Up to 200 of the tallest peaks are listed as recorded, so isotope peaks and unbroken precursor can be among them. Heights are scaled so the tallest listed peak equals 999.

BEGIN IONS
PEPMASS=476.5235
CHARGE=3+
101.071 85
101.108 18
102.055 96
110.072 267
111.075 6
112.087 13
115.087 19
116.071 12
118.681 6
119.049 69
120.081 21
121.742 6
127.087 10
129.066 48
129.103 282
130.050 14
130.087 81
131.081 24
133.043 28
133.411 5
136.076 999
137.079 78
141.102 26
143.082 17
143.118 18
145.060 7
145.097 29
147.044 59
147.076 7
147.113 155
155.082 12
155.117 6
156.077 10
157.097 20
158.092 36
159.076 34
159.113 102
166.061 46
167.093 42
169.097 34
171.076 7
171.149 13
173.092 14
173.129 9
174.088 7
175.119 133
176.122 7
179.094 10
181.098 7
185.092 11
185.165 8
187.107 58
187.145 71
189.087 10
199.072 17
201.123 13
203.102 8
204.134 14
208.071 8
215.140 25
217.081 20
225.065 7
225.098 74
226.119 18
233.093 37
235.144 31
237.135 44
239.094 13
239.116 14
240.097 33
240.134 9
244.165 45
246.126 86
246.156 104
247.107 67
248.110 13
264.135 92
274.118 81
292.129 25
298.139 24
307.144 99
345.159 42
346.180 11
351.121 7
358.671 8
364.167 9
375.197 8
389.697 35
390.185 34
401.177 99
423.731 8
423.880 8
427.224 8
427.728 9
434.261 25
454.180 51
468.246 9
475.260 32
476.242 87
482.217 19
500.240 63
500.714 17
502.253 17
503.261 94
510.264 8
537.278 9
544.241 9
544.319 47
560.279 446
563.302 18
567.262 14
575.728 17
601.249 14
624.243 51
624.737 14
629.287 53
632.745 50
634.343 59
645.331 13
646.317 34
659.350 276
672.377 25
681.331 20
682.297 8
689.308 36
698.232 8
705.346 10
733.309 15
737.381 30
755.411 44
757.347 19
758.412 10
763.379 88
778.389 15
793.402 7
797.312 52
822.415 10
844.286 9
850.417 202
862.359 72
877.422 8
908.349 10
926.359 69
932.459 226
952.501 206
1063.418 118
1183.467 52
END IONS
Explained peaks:
* 136.076 = imm. Y
* 129.103 = y1-H2O
* 110.072 = imm. H
* 147.113 = y1
* 1063.418 = y8
* 307.144 = y2
* 102.055 = imm. E
* 503.261 = y4-CH4SO
* 130.087 = y1-NH3
* 137.079 = imm. Y iso1
* 862.359 = y7-CH4SO
* 926.359 = y7
* 797.312 = y6
* 624.243 = y10-NH3++
* 454.180 = y3
* 632.745 = y10++
* 133.043 = imm. C(cam)
* 101.108 = imm. K
* 575.728 = y9++
* 567.262 = y4
* 908.349 = y7-H2O
* 111.075 = imm. H iso1
Likeliest peptide: YNSHEDDLM(ox)C(cam)K
Conf.: 0.99
Next best: none
Chemical formula: C57H86N16O23S2 | Calculated monoisotopic mass: 1426.5493 Da | Precursor error: -0.5 ppm | Intensity explained: 36% | Backbone bonds with an ion: 9 of 10 | Protein: T-complex protein 1 subunit gamma (Tb08.28L1.90, Q57YZ8) | Location: 164-174 | Neutral mass: 1426.549 Da

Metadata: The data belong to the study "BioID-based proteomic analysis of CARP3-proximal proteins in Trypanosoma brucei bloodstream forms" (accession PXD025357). The analysed material came from Trypanosoma brucei. Sample conditions: material: cells; time: bloodstream form. The proteins underwent trypsin digestion. The measurements were made on Q Exactive. These are deconvoluted peaks, so an ion of higher charge, the precursor included, can appear at its 1+ m/z.